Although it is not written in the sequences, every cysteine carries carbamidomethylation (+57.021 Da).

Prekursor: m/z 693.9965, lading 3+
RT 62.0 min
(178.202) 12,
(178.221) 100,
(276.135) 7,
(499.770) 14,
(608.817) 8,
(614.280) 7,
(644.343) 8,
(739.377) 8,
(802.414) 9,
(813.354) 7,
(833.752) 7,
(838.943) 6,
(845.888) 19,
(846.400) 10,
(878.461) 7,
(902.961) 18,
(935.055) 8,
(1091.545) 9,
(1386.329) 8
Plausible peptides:
1. K[GG]FMADCPHTIGVEFGTR - 0.60
Ion assignments:
y15^2+ 845.888
y8 878.461

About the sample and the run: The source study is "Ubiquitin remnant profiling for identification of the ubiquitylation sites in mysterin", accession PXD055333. The sample under study is from Homo sapiens. Digested with trypsin. Instrument: Orbitrap Fusion Lumos, HCD.